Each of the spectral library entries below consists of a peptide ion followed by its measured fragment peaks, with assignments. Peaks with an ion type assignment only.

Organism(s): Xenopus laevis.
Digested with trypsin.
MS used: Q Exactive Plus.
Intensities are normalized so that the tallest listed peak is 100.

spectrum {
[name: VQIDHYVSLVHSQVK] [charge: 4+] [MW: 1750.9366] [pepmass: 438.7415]
#Mass,intensity,Annotation
129.1020,61,y1-H2O
130.0861,46,y1-NH3
136.0754,64,immonium Y
147.1119,43,y1
211.1066,22,b2-NH3
228.1340,41,b2
290.6636,23,y5-H2O^2
299.6685,63,y5^2
349.2026,24,y6^2
452.2235,21,int. VHSQ
461.2724,83,y4
580.3212,29,y10^2
598.3287,100,y5
697.3956,32,y6
739.3371,25,b6-NH3
897.5107,39,y8
}
Chance of being right: 0.99

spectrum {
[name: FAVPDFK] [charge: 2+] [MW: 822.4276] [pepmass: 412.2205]
#Mass,intensity,Annotation
70.0658,6,immonium P
72.0814,31,immonium V
84.0813,5,immonium K-NH3
120.0809,100,immonium F
129.1023,12,y1-H2O
130.0860,2,y1-NH3
147.1130,12,y1
191.1176,34,a2
213.0863,17,int. PD
219.1126,49,b2
253.6330,2,y4^2
276.1707,3,y2-H2O
294.1805,40,y2
360.1549,7,int. PDF
409.2051,3,y3
488.2483,2,y4-H2O
506.2600,34,y4
605.3285,11,y5
676.3639,4,y6
}
Chance of being right: 0.99

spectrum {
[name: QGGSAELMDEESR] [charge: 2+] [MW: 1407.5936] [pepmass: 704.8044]
#Mass,intensity,Annotation
262.1505,19,y2
313.1126,26,b4-NH3
520.2342,45,y4
635.2621,44,y5
695.7958,100,parent-H2O^2
766.2973,79,y6
879.3801,90,y7
1008.4261,28,y8
1079.4604,16,y9
1223.5165,16,y11
1280.5199,21,y12
}
Chance of being right: 0.99

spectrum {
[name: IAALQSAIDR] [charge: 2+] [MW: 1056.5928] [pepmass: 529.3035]
#Mass,intensity,Annotation
84.0448,3,immonium Q-NH3
86.0969,100,immonium L/I
101.0710,7,immonium Q
157.1332,44,a2
175.1185,23,y1
185.1280,65,b2
242.1493,5,int. LQ
256.1647,42,b3
290.1446,3,y2
313.1861,4,int. ALQ
336.1762,5,y6-H2O^2
341.2538,4,a4
369.2481,3,b4
401.7224,4,y7^2
403.2303,4,y3
474.2674,7,y4
561.2975,33,y5
671.3444,7,y6-H2O
672.3274,9,y6-NH3
689.3556,39,y6
802.4410,23,y7
873.4762,37,y8
944.5121,21,y9
}
Chance of being right: 0.99

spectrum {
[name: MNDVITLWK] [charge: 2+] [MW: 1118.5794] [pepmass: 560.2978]
#Mass,intensity,Annotation
84.0815,13,immonium K-NH3
86.0969,40,immonium L/I
87.0559,5,immonium N
104.0532,100,immonium M
129.1021,11,y1-H2O
130.0863,5,y1-NH3
147.1127,12,y1
159.0914,25,immonium W
215.1391,6,int. IT
229.0625,9,b2-NH3
230.0770,4,int. ND
246.0908,15,b2
329.1459,4,int. NDV
333.1917,40,y2
344.0912,5,b3-NH3
361.1167,24,b3
446.2756,13,y3
547.3237,15,y4
660.4067,24,y5
759.4713,10,y6
874.4958,16,y7
988.5375,13,y8
}
Chance of being right: 0.99